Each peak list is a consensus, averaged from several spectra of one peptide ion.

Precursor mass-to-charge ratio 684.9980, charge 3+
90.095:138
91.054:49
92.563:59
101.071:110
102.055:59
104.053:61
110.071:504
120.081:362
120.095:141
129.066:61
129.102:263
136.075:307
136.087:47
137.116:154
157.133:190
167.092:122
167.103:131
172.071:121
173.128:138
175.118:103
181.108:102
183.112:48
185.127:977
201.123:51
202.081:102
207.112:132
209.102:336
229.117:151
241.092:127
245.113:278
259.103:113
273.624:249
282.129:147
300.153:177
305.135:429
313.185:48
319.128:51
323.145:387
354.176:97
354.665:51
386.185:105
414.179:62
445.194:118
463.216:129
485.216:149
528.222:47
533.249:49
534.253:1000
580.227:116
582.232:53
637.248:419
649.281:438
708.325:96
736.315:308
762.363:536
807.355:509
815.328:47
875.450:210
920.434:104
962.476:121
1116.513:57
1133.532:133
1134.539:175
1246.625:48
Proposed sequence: HANPC[+57.0215]GVAIGNSILDAYDR[+10.0083]
How sure: confident, 99%
Bonds covered: 15 of 18
Source protein: Bifunctional purine biosynthesis protein PurH (purH, P15639)
Protein's organism: Escherichia coli
Order taken from the database: H1-A2, P4-C5, G10-N11
Fragment ions: 185.13: y1 +R[+10.0083]; 300.15: y2 +D; 463.22: y3 +Y; 534.25: y4 +A; 649.28: y5 +D; 762.36: y6 +L; 875.45: y7 +I; 962.48: y8 +S; 1133.53: y10 +GN; 1246.63: y11 +I; 209.10: b2 +HA; 323.15: b3 +N; 580.23: b5 +PC[+57.0215]; 637.25: b6 +G; 319.13: b6^2; 736.32: b7 +V; 807.36: b8 +A; 920.43: b9 +I; 1116.51: y10-NH3; 305.14: b3-H2O; 181.11: a2; 708.33: a7; 172.07: int(GN); 173.13: int(SI-CO); 183.11: int(SI-H2O); 201.12: int(SI); 202.08: int(NS); 229.12: int(LD); 241.09: int(GNS-H2O); 259.10: int(GNS); 414.18: int(PC[+57.0215]GV); 485.22: int(PC[+57.0215]GVA); 110.07: immonium H; 136.08: immonium Y; 1134.54: y10 M+1

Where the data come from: Species: Escherichia coli. Ion dissociation was performed by HCD.